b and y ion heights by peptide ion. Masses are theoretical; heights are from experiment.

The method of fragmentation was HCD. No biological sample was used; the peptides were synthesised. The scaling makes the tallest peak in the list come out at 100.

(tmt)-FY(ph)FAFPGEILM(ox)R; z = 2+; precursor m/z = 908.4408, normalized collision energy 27
175.1190 22 y1
322.1544 8 y2
377.2386 27 b1
435.2384 11 y3
548.3225 21 y4
620.2683 13 b2
831.4393 77 y7
838.3738 27 b4
978.5077 10 y8
985.4422 100 b5
1268.5591 22 b8
1381.6431 15 b9
1439.6429 8 y11
1494.7272 10 b10
1641.7626 8 b11

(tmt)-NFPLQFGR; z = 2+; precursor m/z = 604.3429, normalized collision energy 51
175.1190 43 y1
232.1404 12 y2
344.2131 100 b1
379.2088 9 y3
491.2816 95 b2
507.2674 3 y4
588.3343 15 b3
620.3515 4 y5
701.4184 9 b4
717.4042 9 y6
864.4727 3 y7

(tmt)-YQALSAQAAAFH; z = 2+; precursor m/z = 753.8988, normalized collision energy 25
156.0768 100 y1
303.1452 50 y2
374.1823 20 y3
393.2336 3 b1
445.2194 9 y4
516.2565 8 y5
521.2921 2 b2
592.3292 2 b3
644.3151 2 y6
705.4133 10 b4
715.3522 3 y7
792.4453 4 b5
802.3842 4 y8
863.4824 5 b6
986.5054 2 y10
991.5410 8 b7
1062.5781 8 b8
1133.6152 13 b9
1204.6523 24 b10
1351.7208 28 b11

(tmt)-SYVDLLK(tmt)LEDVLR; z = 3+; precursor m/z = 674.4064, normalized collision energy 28
175.1190 26 y1
288.2030 2 y2
317.2022 3 b1
387.2714 68 y3
480.2656 1 b2
502.2984 6 y4
551.3451 4 y7^2
579.3340 2 b3
607.8871 2 y8^2
639.3971 13 b7^2
664.4291 100 y9^2
694.3609 49 b4
695.9391 5 b8^2
744.4250 2 y6
760.4604 14 b9^2
807.4450 2 b5
817.9739 75 b10^2
853.0085 4 y12^2
867.5081 10 b11^2
924.0502 18 b12^2

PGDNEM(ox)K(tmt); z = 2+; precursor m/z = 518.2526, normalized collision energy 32
155.0815 29 b2
270.1085 53 b3
376.2757 100 y1
383.7020 8 y4^2
384.1514 29 b4
513.1940 34 b5
523.3112 74 y2
652.3537 37 y3
660.2294 11 b6
766.3967 23 y4
881.4236 25 y5
938.4451 46 y6

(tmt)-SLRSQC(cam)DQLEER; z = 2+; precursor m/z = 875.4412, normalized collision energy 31
175.1190 53 y1
304.1616 54 y2
317.2022 3 b1
430.2863 3 b2
433.2041 3 y3
538.7714 11 b7^2
546.2882 5 y4
586.3874 8 b3
602.8007 4 b8^2
659.3428 3 b9^2
673.4194 2 b4
674.3468 86 y5
717.3437 3 y11^2
723.8641 12 b10^2
788.3854 18 b11^2
789.3737 7 y6
949.4044 2 y7
1076.5356 100 b7
1164.4950 11 y9
1204.5942 4 b8
1317.6782 4 b9
1446.7208 34 b10
1575.7634 23 b11

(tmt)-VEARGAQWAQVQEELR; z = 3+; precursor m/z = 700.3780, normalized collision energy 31
288.2030 54 y2
329.2386 5 b1
337.6770 4 y5^2
343.2133 9 b4^2
417.2456 13 y3
458.2812 22 b2
471.2719 5 b7^2
546.2882 4 y4
564.3116 14 b8^2
599.8301 13 b9^2
663.8594 23 b10^2
674.3468 13 y5
713.3936 21 b11^2
773.4152 13 y6
777.4229 21 b12^2
821.4265 42 y14^2
841.9442 37 b13^2
885.9478 9 y15^2
901.4738 23 y7
906.4655 100 b14^2
963.0076 19 b15^2
972.5109 70 y8
1158.5902 12 y9
1286.6488 4 y10

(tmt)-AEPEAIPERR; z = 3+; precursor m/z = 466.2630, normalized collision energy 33
166.1137 56 y2^2
175.1190 47 y1
279.1613 58 y4^2
301.2073 8 b1
331.2201 11 y2
335.7034 8 y5^2
371.2219 44 y6^2
430.2499 80 b2
484.2696 40 y8^2
527.3027 9 b3
548.7909 5 y9^2
557.3154 84 y4
611.8351 10 b9^2
656.3453 92 b4
670.3995 3 y5
727.3824 100 b5
741.4366 5 y6
840.4664 13 b6
967.5320 1 y8
1066.5618 9 b8

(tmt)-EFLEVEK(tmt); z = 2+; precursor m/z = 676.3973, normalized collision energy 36
359.2128 45 b1
376.2757 100 y1
505.3183 24 y2
506.2812 26 b2
604.3867 24 y3
619.3653 23 b3
733.4293 27 y4
748.4079 39 b4
846.5134 25 y5
847.4763 27 b5
976.5189 23 b6
993.5818 24 y6

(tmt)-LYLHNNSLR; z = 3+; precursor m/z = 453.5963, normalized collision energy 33
175.1190 20 y1
288.2030 4 y2
343.2543 26 b1
370.6935 31 y6^2
375.2350 12 y3
378.7339 23 b4^2
427.2356 2 y7^2
435.7554 18 b5^2
489.2780 34 y4
492.7769 7 b6^2
506.3176 90 b2
508.7672 4 y8^2
536.2928 6 b7^2
592.8349 1 b8^2
603.3209 95 y5
619.4017 100 b3
740.3798 17 y6
756.4606 3 b4
853.4639 2 y7

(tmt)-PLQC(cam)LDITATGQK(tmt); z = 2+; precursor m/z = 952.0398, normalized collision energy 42
327.2230 11 b1
376.2757 80 y1
440.3070 86 b2
504.3343 18 y2
561.3558 51 y3
568.3656 73 b3
662.4034 34 y4
728.3962 36 b4
733.4406 26 y5
834.4882 23 y6
841.4803 15 b5
947.5723 16 y7
956.5073 100 b6
1062.5992 8 y8
1069.5913 14 b7
1170.6390 9 b8
1175.6833 4 y9
1241.6761 6 b9
1335.7140 3 y10
1342.7238 2 b10
1463.7726 2 y11

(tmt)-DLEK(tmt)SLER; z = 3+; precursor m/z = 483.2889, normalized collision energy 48
175.1190 100 y1
304.1616 8 y2
345.1971 55 b1
417.2456 5 y3
431.2714 6 y5^2
458.2812 25 b2
472.7945 23 b4^2
495.7927 2 y6^2
504.2776 10 y4
516.3105 15 b5^2
552.3347 8 y7^2
572.8525 2 b6^2
587.3238 21 b3
990.5781 1 y6

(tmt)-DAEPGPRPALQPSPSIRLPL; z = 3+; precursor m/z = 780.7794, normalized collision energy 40
229.1547 51 y2
342.2387 6 y3
345.1971 40 b1
398.2580 7 y7^2
416.2343 25 b2
476.7561 21 b7^2
498.3398 7 y4
545.2769 100 b3
560.8011 8 b9^2
617.3431 25 b10^2
642.3297 9 b4
681.3724 54 b11^2
699.3511 24 b5
773.4148 26 b13^2
795.5087 14 y7
865.4572 25 b15^2
882.5407 6 y8
898.5307 72 y17^2
921.9992 10 b16^2
979.5935 51 y9
998.5706 32 y19^2
1388.8260 22 y13